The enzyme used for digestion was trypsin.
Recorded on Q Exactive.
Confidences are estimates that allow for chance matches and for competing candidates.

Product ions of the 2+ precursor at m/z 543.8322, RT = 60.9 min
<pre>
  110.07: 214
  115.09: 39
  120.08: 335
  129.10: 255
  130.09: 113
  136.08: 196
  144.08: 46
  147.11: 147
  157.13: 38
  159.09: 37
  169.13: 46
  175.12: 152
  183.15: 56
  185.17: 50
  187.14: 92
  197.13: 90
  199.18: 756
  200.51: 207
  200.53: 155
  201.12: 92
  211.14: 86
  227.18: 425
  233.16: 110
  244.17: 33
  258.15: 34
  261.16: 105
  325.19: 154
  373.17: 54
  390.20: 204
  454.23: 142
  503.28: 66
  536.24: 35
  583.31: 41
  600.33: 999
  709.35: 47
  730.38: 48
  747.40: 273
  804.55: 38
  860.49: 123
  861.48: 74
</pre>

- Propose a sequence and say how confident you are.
  LILFPLNEK (0.99)

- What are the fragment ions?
  y(5) 600.33, a(2) 199.18, b(2) 227.18, imm F 120.08, y(6) 747.40, y(1)-H2O 129.10, y(3) 390.20, internal PLN 325.19, y(1) 147.11, internal PLNE 454.23, y(7) 860.49, y(1)-NH3 130.09, internal LF-CO 233.16, internal LF 261.16, internal PL 211.14, y(4) 503.28, internal PL-CO 183.15, y(3)-NH3 373.17, y(6)-NH3 730.38, y(5)-NH3 583.31, y(2)-H2O 258.15

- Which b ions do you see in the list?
  b2.

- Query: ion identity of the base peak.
  For m/z 600.33, the assignment is y(5): the last 5 residues (PLNEK), charge 1+.

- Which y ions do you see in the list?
  y1, y3, y4, y5, y6 and y7.

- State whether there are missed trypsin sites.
  None present.